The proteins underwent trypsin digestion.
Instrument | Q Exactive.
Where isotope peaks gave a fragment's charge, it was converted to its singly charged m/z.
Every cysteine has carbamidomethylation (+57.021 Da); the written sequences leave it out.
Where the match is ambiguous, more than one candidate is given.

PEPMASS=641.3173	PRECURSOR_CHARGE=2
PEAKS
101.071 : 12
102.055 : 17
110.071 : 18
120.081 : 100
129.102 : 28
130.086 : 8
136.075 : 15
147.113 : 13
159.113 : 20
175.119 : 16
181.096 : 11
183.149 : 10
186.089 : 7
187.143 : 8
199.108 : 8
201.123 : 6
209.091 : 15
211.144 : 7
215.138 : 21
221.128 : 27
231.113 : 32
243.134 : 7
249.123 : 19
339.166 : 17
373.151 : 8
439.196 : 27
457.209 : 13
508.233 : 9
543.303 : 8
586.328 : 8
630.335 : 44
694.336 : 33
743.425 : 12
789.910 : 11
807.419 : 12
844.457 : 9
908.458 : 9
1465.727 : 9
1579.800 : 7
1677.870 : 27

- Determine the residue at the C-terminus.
  Arginine, i.e. R.

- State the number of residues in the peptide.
  10 residues.

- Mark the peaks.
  {"immonium F": 120.08, "y5-CH4SO": 630.34, "y5": 694.34, "a1": 102.06, "y1": 175.12, "b2-H2O": 209.09, "b4-H2O": 457.21, "y6": 807.42, "y7": 908.46, "y3": 508.23, "a2": 199.11, "y4-CH4SO": 543.30}

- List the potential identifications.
  1) EPFTISVWM(+15.99)R, probability 0.95

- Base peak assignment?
  You are looking at immonium F at m/z 120.081, which corresponds to the immonium ion of phenylalanine.

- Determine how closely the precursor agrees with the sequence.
  From the calculated m/z, 641.3184, an error of -1.8 ppm follows.